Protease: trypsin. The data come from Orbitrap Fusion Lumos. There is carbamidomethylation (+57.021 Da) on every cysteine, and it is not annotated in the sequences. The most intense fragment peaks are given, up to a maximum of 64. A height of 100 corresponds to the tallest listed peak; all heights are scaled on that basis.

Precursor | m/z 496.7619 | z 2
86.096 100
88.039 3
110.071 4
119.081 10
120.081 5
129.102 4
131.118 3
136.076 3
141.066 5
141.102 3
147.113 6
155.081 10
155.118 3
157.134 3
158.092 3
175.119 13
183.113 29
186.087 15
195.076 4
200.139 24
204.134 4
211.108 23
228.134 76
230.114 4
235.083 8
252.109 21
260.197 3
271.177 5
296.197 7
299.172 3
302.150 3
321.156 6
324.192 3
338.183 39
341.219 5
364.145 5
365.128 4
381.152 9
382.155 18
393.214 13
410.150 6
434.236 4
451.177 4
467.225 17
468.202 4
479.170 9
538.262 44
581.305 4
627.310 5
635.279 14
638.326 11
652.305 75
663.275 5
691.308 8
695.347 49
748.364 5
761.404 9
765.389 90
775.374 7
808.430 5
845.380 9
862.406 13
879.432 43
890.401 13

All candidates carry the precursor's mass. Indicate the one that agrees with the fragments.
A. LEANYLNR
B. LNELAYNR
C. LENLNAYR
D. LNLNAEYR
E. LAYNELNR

D, peptide LNLNAEYR. How many b and y ions match? 2 for A, 4 for B, 3 for C, 9 for D and 2 for E.

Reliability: near certain
Peak annotations: 175.119 [y1], 338.183 [y2], 467.225 [y3], 538.262 [y4], 652.305 [y5], 765.389 [y6], 879.432 [y7], 228.134 [b2], 341.219 [b3], 158.092 [y1-NH3], 321.156 [y2-NH3], 635.279 [y5-NH3], 748.364 [y6-NH3], 862.406 [y7-NH3], 211.108 [b2-NH3], 324.192 [b3-NH3], 200.139 [a2], 186.087 [int. NA], 299.172 [int. LNA], 86.096 [imm. L/I], 136.076 [imm. Y]